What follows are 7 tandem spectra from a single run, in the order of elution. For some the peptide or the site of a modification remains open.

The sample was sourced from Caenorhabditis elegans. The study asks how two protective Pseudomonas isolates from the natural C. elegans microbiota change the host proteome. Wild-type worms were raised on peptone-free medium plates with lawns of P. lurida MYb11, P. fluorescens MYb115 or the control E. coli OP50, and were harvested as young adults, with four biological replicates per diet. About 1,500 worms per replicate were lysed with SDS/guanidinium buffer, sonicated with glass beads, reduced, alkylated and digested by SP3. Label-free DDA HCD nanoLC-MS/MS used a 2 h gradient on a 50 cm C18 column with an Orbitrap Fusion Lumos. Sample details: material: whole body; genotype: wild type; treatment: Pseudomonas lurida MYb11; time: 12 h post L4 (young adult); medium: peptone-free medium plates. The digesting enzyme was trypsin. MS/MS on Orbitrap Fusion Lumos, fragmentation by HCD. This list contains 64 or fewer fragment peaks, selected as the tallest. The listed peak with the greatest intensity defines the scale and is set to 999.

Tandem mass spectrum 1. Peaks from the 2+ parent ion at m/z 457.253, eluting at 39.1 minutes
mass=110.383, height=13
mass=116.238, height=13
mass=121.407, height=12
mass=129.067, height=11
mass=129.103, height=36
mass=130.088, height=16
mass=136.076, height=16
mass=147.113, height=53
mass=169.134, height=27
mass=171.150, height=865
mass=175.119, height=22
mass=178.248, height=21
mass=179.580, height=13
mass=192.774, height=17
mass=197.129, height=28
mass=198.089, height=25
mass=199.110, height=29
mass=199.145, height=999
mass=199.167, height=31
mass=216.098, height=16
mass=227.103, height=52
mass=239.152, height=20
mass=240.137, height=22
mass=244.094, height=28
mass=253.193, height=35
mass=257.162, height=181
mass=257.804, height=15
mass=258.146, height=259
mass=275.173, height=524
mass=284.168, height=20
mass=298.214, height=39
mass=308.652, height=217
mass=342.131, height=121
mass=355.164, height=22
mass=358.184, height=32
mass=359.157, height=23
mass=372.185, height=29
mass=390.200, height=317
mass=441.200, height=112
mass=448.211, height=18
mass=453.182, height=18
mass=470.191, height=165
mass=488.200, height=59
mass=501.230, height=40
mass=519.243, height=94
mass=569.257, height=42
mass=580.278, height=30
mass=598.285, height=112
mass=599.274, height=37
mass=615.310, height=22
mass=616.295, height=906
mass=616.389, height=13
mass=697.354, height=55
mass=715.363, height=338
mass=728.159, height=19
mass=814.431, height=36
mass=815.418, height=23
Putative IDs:
#1 VVVPEN[+0.9840]QK [99%]
PTMs: deamidation on N6 | Elemental formula: C40H68N10O14 | Order taken from the database: none
Identified fragments:
mass=110.383, height=13 "?"
mass=116.238, height=13 "?"
mass=121.407, height=12 "?"
mass=129.067, height=11 "?"
mass=129.103, height=36 "y1-H2O"
mass=130.088, height=16 "y1-NH3"
mass=136.076, height=16 "?"
mass=147.113, height=53 "y1"
mass=169.134, height=27 "internal-VP-CO"
mass=171.150, height=865 "a2"
mass=175.119, height=22 "?"
mass=178.248, height=21 "?"
mass=179.580, height=13 "?"
mass=192.774, height=17 "?"
mass=197.129, height=28 "internal-VP"
mass=198.089, height=25 "?"
mass=199.110, height=29 "internal-PE-CO"
mass=199.145, height=999 "b2"
mass=199.167, height=31 "?"
mass=216.098, height=16 "internal-N[+0.9840]Q-CO"
mass=227.103, height=52 "internal-PE"
mass=239.152, height=20 "?"
mass=240.137, height=22 "?"
mass=244.094, height=28 "internal-N[+0.9840]Q"
mass=253.193, height=35 "?"
mass=257.162, height=181 "y2-H2O"
mass=257.804, height=15 "?"
mass=258.146, height=259 "y2-NH3"
mass=275.173, height=524 "y2"
mass=284.168, height=20 "?"
mass=298.214, height=39 "b3"
mass=308.652, height=217 "y5 2+"
mass=342.131, height=121 "internal-PEN[+0.9840]"
mass=355.164, height=22 "?"
mass=358.184, height=32 "y6 2+"
mass=359.157, height=23 "?"
mass=372.185, height=29 "?"
mass=390.200, height=317 "y3"
mass=441.200, height=112 "internal-VPEN[+0.9840]"
mass=448.211, height=18 "?"
mass=453.182, height=18 "?"
mass=470.191, height=165 "internal-PEN[+0.9840]Q"
mass=488.200, height=59 "?"
mass=501.230, height=40 "y4-H2O"
mass=519.243, height=94 "y4"
mass=569.257, height=42 "?"
mass=580.278, height=30 "?"
mass=598.285, height=112 "y5-H2O"
mass=599.274, height=37 "y5-NH3"
mass=615.310, height=22 "?"
mass=616.295, height=906 "y5"
mass=616.389, height=13 "?"
mass=697.354, height=55 "y6-H2O"
mass=715.363, height=338 "y6"
mass=728.159, height=19 "?"
mass=814.431, height=36 "y7"
mass=815.418, height=23 "?"

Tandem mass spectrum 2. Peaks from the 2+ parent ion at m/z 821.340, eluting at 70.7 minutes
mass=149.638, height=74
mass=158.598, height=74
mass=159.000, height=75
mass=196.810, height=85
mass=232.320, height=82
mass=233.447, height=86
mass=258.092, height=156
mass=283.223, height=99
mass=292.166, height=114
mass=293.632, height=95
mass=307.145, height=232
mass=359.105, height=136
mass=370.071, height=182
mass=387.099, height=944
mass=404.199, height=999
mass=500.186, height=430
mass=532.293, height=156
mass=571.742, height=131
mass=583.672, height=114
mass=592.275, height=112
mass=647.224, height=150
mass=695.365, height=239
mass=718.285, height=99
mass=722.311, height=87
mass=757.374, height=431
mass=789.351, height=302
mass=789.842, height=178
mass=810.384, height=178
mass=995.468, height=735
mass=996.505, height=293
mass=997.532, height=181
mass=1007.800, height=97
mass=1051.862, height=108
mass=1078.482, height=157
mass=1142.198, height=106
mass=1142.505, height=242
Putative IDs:
#1 C[+57.0215]N[-17.0265]ELM[+15.9949]GQDYKPC[+57.0215]K [75%]
Identified fragments:
mass=149.638, height=74 "?"
mass=158.598, height=74 "?"
mass=159.000, height=75 "?"
mass=196.810, height=85 "?"
mass=232.320, height=82 "?"
mass=233.447, height=86 "?"
mass=258.092, height=156 "internal-PC[+57.0215]"
mass=283.223, height=99 "?"
mass=292.166, height=114 "internal-YK"
mass=293.632, height=95 "?"
mass=307.145, height=232 "y2"
mass=359.105, height=136 "a3"
mass=370.071, height=182 "b3-NH3"
mass=387.099, height=944 "b3"
mass=404.199, height=999 "y3"
mass=500.186, height=430 "b4"
mass=532.293, height=156 "y4"
mass=571.742, height=131 "?"
mass=583.672, height=114 "?"
mass=592.275, height=112 "?"
mass=647.224, height=150 "b5"
mass=695.365, height=239 "y5"
mass=718.285, height=99 "?"
mass=722.311, height=87 "?"
mass=757.374, height=431 "?"
mass=789.351, height=302 "prec-CH4SO 2+"
mass=789.842, height=178 "?"
mass=810.384, height=178 "y6"
mass=995.468, height=735 "y8"
mass=996.505, height=293 "?"
mass=997.532, height=181 "?"
mass=1007.800, height=97 "?"
mass=1051.862, height=108 "?"
mass=1078.482, height=157 "?"
mass=1142.198, height=106 "?"
mass=1142.505, height=242 "y9"

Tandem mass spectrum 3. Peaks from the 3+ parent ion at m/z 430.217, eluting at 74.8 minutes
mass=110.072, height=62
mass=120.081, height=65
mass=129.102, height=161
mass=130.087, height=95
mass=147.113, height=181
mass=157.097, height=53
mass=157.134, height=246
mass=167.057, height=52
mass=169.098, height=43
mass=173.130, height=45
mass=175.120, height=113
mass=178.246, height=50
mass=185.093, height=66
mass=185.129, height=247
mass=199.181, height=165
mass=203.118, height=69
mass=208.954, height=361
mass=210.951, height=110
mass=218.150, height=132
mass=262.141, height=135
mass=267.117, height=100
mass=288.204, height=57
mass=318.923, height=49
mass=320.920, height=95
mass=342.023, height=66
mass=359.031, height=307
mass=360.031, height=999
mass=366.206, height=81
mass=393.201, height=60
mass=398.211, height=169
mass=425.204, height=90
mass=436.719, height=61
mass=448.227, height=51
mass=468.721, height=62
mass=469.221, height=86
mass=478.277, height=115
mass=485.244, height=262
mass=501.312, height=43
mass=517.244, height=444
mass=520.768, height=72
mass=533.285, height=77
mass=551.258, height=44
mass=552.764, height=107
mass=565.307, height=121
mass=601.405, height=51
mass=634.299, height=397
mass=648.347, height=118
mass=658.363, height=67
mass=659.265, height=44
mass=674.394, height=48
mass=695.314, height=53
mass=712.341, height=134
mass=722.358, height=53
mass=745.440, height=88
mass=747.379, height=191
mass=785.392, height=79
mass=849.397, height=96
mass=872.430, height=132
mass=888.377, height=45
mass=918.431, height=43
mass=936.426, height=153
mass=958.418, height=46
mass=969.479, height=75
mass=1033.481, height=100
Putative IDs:
#1 LAAPSHW[+3.9949]M[+15.9949]LDK [85%]
PTMs: oxidation to kynurenine on W7 and oxidation on M8 | Elemental formula: C57H89N15O17S | Source protein: Small ribosomal subunit protein eS4 (rps-4, Q9N3X2) | Order taken from the database: L1-A2, W7-L9
Identified fragments:
mass=110.072, height=62 "immonium H"
mass=120.081, height=65 "?"
mass=129.102, height=161 "y1-H2O"
mass=130.087, height=95 "y1-NH3"
mass=147.113, height=181 "y1"
mass=157.097, height=53 "?"
mass=157.134, height=246 "a2"
mass=167.057, height=52 "?"
mass=169.098, height=43 "?"
mass=173.130, height=45 "?"
mass=175.120, height=113 "?"
mass=178.246, height=50 "?"
mass=185.093, height=66 "?"
mass=185.129, height=247 "b2"
mass=199.181, height=165 "?"
mass=203.118, height=69 "?"
mass=208.954, height=361 "?"
mass=210.951, height=110 "?"
mass=218.150, height=132 "?"
mass=262.141, height=135 "y2"
mass=267.117, height=100 "?"
mass=288.204, height=57 "?"
mass=318.923, height=49 "?"
mass=320.920, height=95 "?"
mass=342.023, height=66 "?"
mass=359.031, height=307 "?"
mass=360.031, height=999 "?"
mass=366.206, height=81 "?"
mass=393.201, height=60 "y6-CH4SO 2+"
mass=398.211, height=169 "?"
mass=425.204, height=90 "y6 2+"
mass=436.719, height=61 "y7-CH4SO 2+"
mass=448.227, height=51 "?"
mass=468.721, height=62 "y7 2+"
mass=469.221, height=86 "?"
mass=478.277, height=115 "?"
mass=485.244, height=262 "y8-CH4SO 2+"
mass=501.312, height=43 "?"
mass=517.244, height=444 "y8 2+"
mass=520.768, height=72 "y9-CH4SO 2+"
mass=533.285, height=77 "?"
mass=551.258, height=44 "?"
mass=552.764, height=107 "y9 2+"
mass=565.307, height=121 "?"
mass=601.405, height=51 "?"
mass=634.299, height=397 "?"
mass=648.347, height=118 "?"
mass=658.363, height=67 "?"
mass=659.265, height=44 "internal-PSHW[+3.9949]M[+15.9949]"
mass=674.394, height=48 "?"
mass=695.314, height=53 "y5-NH3"
mass=712.341, height=134 "y5"
mass=722.358, height=53 "?"
mass=745.440, height=88 "?"
mass=747.379, height=191 "?"
mass=785.392, height=79 "y6-CH4SO"
mass=849.397, height=96 "y6"
mass=872.430, height=132 "y7-CH4SO"
mass=888.377, height=45 "?"
mass=918.431, height=43 "?"
mass=936.426, height=153 "y7"
mass=958.418, height=46 "?"
mass=969.479, height=75 "y8-CH4SO"
mass=1033.481, height=100 "y8"

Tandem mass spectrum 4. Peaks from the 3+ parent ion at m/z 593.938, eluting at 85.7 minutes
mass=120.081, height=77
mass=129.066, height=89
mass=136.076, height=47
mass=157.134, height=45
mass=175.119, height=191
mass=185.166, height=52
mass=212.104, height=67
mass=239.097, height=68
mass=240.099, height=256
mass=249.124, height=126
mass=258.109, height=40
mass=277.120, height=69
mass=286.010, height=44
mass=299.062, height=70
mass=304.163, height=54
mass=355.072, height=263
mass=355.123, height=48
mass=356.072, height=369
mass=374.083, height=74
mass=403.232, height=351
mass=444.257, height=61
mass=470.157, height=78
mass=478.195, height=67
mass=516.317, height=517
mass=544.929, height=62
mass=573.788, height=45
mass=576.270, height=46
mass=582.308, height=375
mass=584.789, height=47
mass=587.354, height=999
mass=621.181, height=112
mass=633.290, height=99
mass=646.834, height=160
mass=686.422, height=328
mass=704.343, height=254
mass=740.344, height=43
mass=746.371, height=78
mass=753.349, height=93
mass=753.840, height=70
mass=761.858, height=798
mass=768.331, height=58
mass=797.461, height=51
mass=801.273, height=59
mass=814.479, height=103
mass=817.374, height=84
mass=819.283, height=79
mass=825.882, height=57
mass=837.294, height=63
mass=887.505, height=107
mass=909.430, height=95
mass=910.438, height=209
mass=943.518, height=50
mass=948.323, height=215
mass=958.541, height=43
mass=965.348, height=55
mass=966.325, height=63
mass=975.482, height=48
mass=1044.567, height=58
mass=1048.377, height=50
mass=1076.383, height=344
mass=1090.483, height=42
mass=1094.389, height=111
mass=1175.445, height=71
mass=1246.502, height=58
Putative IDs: not identified

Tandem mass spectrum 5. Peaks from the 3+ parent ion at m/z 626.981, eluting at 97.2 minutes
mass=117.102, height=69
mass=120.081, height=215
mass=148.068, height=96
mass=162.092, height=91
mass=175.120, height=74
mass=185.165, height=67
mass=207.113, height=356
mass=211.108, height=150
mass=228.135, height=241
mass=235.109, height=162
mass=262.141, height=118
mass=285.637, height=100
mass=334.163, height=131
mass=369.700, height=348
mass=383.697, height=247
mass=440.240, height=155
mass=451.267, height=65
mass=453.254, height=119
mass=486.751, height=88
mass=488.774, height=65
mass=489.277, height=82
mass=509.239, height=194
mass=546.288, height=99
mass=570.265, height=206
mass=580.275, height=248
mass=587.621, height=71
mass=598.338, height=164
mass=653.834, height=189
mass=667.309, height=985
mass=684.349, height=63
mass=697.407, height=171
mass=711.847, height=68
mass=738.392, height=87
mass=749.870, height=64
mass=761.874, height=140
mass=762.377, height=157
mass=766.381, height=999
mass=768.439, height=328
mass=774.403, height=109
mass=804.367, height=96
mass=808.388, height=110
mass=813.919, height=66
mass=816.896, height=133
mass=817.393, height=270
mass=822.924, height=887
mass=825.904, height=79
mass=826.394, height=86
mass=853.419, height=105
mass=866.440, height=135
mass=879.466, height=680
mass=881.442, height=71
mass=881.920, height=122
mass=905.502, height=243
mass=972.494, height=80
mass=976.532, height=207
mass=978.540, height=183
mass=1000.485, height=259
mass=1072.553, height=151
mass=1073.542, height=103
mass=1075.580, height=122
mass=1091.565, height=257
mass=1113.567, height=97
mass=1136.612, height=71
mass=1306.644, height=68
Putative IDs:
#1 FSPSNRDPVIVSAGW[+3.9949]DK [90%]
PTMs: oxidation to kynurenine on W15 | Elemental formula: C83H127N23O27 | Source protein: Small ribosomal subunit protein RACK1 (rack-1, Q21215) | Order taken from the database: S4-D7, G14-W15, D16-K17
Identified fragments:
mass=117.102, height=69 "?"
mass=120.081, height=215 "immonium F"
mass=148.068, height=96 "?"
mass=162.092, height=91 "?"
mass=175.120, height=74 "?"
mass=185.165, height=67 "?"
mass=207.113, height=356 "a2"
mass=211.108, height=150 "?"
mass=228.135, height=241 "?"
mass=235.109, height=162 "b2"
mass=262.141, height=118 "y2"
mass=285.637, height=100 "?"
mass=334.163, height=131 "?"
mass=369.700, height=348 "?"
mass=383.697, height=247 "y7 2+"
mass=440.240, height=155 "y8 2+"
mass=451.267, height=65 "?"
mass=453.254, height=119 "?"
mass=486.751, height=88 "?"
mass=488.774, height=65 "?"
mass=489.277, height=82 "?"
mass=509.239, height=194 "y4"
mass=546.288, height=99 "?"
mass=570.265, height=206 "internal-PSNRD"
mass=580.275, height=248 "y5"
mass=587.621, height=71 "?"
mass=598.338, height=164 "?"
mass=653.834, height=189 "?"
mass=667.309, height=985 "y6"
mass=684.349, height=63 "?"
mass=697.407, height=171 "?"
mass=711.847, height=68 "?"
mass=738.392, height=87 "?"
mass=749.870, height=64 "?"
mass=761.874, height=140 "?"
mass=762.377, height=157 "?"
mass=766.381, height=999 "y7"
mass=768.439, height=328 "?"
mass=774.403, height=109 "y14 2+"
mass=804.367, height=96 "b7"
mass=808.388, height=110 "?"
mass=813.919, height=66 "y15-H2O 2+"
mass=816.896, height=133 "?"
mass=817.393, height=270 "?"
mass=822.924, height=887 "y15 2+"
mass=825.904, height=79 "?"
mass=826.394, height=86 "?"
mass=853.419, height=105 "?"
mass=866.440, height=135 "y16 2+"
mass=879.466, height=680 "y8"
mass=881.442, height=71 "?"
mass=881.920, height=122 "?"
mass=905.502, height=243 "?"
mass=972.494, height=80 "a9"
mass=976.532, height=207 "?"
mass=978.540, height=183 "y9"
mass=1000.485, height=259 "b9"
mass=1072.553, height=151 "?"
mass=1073.542, height=103 "?"
mass=1075.580, height=122 "y10"
mass=1091.565, height=257 "?"
mass=1113.567, height=97 "b10"
mass=1136.612, height=71 "?"
mass=1306.644, height=68 "?"

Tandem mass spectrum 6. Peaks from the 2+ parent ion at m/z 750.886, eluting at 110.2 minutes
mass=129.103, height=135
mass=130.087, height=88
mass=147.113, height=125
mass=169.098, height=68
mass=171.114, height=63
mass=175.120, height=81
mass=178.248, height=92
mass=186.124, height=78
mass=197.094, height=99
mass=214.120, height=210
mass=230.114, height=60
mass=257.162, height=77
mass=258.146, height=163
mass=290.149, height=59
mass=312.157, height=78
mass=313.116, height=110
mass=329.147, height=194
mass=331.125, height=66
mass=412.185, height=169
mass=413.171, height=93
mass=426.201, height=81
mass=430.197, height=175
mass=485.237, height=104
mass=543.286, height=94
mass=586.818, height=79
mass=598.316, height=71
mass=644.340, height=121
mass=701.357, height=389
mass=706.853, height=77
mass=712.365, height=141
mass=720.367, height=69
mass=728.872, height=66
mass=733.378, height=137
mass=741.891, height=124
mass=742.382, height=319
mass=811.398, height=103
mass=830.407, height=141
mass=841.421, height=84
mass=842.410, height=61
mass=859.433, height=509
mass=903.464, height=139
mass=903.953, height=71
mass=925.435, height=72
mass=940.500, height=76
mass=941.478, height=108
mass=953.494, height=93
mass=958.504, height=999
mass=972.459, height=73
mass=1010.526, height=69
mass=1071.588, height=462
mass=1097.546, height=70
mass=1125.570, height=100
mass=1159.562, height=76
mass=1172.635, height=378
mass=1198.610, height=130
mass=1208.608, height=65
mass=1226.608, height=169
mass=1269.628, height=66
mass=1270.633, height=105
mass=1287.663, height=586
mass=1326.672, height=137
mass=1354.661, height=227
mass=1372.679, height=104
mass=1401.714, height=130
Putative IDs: no confident match

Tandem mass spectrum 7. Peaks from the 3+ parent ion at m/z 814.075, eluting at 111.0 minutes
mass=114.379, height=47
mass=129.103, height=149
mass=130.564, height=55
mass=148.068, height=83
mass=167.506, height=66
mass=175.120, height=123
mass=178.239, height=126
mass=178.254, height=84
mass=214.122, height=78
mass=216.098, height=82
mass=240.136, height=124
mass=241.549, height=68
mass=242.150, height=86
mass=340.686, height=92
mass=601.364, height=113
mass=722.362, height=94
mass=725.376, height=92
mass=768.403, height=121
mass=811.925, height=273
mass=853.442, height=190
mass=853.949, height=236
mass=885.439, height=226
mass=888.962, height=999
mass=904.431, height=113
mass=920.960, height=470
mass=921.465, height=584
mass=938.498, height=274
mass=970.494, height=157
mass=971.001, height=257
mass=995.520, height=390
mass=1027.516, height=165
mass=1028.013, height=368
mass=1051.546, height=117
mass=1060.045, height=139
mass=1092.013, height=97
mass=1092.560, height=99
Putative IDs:
#1 GSLQNVAM[+15.9949]SSSC[+57.0215]PRPISSLIYR picked at isotope +1 [90%]
PTMs: oxidation on M8 and carbamidomethylation on C12 | Elemental formula: C102H171N31O34S2 | Source protein: Transmembrane protein 33 homolog (npp-25, Q9XWV0) | Order taken from the database: G1-Q4, S10-C12, P13-Y21
Identified fragments:
mass=114.379, height=47 "?"
mass=129.103, height=149 "?"
mass=130.564, height=55 "?"
mass=148.068, height=83 "?"
mass=167.506, height=66 "?"
mass=175.120, height=123 "y1"
mass=178.239, height=126 "?"
mass=178.254, height=84 "?"
mass=214.122, height=78 "?"
mass=216.098, height=82 "?"
mass=240.136, height=124 "b3-H2O"
mass=241.549, height=68 "?"
mass=242.150, height=86 "?"
mass=340.686, height=92 "?"
mass=601.364, height=113 "y10 2+"
mass=722.362, height=94 "?"
mass=725.376, height=92 "?"
mass=768.403, height=121 "y13 2+"
mass=811.925, height=273 "y14 2+"
mass=853.442, height=190 "y15-CH4SO 2+"
mass=853.949, height=236 "y15-CH4SO 2+ isotope"
mass=885.439, height=226 "y15 2+"
mass=888.962, height=999 "y16-CH4SO 2+"
mass=904.431, height=113 "b9"
mass=920.960, height=470 "y16 2+"
mass=921.465, height=584 "y16 2+ isotope"
mass=938.498, height=274 "y17-CH4SO 2+"
mass=970.494, height=157 "y17 2+"
mass=971.001, height=257 "y17 2+ isotope"
mass=995.520, height=390 "y18-CH4SO 2+"
mass=1027.516, height=165 "y18 2+"
mass=1028.013, height=368 "y18 2+ isotope"
mass=1051.546, height=117 "?"
mass=1060.045, height=139 "?"
mass=1092.013, height=97 "?"
mass=1092.560, height=99 "?"